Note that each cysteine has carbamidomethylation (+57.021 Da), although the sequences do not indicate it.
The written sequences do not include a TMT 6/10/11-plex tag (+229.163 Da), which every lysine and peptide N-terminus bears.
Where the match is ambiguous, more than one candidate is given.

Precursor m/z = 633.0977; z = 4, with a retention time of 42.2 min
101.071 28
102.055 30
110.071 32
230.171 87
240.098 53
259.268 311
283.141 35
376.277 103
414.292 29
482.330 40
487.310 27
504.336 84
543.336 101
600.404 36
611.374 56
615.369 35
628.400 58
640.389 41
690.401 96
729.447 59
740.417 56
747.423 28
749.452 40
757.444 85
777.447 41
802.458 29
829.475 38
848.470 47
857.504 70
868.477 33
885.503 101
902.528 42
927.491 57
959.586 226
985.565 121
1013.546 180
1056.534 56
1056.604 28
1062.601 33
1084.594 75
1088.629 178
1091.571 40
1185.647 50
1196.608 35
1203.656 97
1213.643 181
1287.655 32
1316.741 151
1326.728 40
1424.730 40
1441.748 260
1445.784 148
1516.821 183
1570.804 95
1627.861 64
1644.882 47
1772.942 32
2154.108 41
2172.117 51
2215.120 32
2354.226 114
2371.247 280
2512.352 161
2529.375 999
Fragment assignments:
376.277 → y1 +K
504.336 → y2 +Q
690.401 → y4 +GE
959.586 → y6 +IR
1088.629 → y7 +E
1203.656 → y8 +D
1316.741 → y9 +L
1445.784 → y10 +E
1516.821 → y11 +A
1644.882 → y12 +Q
1772.942 → y13 +Q
628.400 → b3 +RIE
757.444 → b4 +E
885.503 → b5 +Q
1084.594 → b7 +QA
1213.643 → b8 +E
1326.728 → b9 +L
1441.748 → b10 +D
1570.804 → b11 +E
2154.108 → b16
487.310 → y2-17
615.369 → y3-18
829.475 → y5-17
1185.647 → y8-18
1627.861 → y12-17
482.330 → b2-17
611.374 → b3-17
740.417 → b4-17
868.477 → b5-17
1196.608 → b8-17
1424.730 → b10-17
600.404 → a3
729.447 → a4
857.504 → a5
1056.604 → a7
2529.375 → precursor
101.071 → Imm-Q
102.055 → Imm-E
230.171 → cleaved tag
Peptide matches:
- RIEEQQAELDEIRGEQK, probability 99%
PTMs: only the fixed ones
Elemental formula: C101[13C]8H183N29[15N]2O37
Precursor error: +0.7 ppm
Explained intensity: 67%
Bonds covered: 12 of 16
From protein: Peptide chain release factor 2 (prfB, P28367)

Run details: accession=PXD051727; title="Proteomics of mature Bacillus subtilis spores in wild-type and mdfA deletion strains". The sample material stems from Bacillus subtilis PY79. Sample details: strain: PY79; material: mature spores; extract: high pH reversed-phase peptide fraction; fraction: 1. Protease: trypsin. Acquisition was done on Orbitrap Fusion.